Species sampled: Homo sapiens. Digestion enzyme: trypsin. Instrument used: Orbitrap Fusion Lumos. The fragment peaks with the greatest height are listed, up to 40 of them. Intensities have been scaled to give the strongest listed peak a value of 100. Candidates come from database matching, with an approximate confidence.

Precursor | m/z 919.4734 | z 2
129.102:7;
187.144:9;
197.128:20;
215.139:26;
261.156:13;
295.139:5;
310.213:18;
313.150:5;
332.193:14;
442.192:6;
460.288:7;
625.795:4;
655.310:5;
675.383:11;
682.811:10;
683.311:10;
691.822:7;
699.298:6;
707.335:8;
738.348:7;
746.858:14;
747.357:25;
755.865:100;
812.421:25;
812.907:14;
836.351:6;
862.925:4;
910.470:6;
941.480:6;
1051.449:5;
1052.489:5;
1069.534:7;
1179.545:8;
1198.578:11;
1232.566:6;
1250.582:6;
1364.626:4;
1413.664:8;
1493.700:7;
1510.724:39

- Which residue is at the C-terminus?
  K = lysine.

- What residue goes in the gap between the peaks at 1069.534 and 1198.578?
  The spacing comes out at 129.044. That corresponds to glutamate (E), residue mass 129.043.

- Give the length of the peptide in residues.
  The peptide has 16 residues.

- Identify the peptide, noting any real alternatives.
  ITIPSQEQEHSQKANK (confident)

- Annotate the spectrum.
  129.102 = y1-H2O, 187.144 = a2, 197.128 = b2-H2O, 215.139 = b2, 261.156 = y2, 295.139 = int(PSQ-H2O), 310.213 = b3-H2O, 313.150 = int(PSQ), 332.193 = y3, 442.192 = int(PSQE), 460.288 = y4, 625.795 = b11 2+, 655.310 = y11-NH3 2+, 675.383 = y6, 699.298 = int(PSQEQE), 707.335 = y12 2+, 746.858 = y13-H2O 2+, 747.357 = y13-NH3 2+, 755.865 = y13 2+, 812.421 = y14 2+, 862.925 = y15 2+, 910.470 = parent-H2O 2+, 941.480 = y8, 1069.534 = y9, 1198.578 = y10, 1250.582 = b11, 1413.664 = y12, 1493.700 = y13-NH3, 1510.724 = y13

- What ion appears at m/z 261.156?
  That peak, m/z 261.156, is y2: the last 2 residues (NK), charge 1+.

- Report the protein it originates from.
  Semenogelin-1 (SEMG1, P04279), residues 330 to 345.

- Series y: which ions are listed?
  y2, y3, y4, y6, y8, y9, y10, y12, y13, y14 and y15.

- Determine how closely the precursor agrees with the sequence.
  Error in ppm: -0.4 (calculated m/z 919.4738).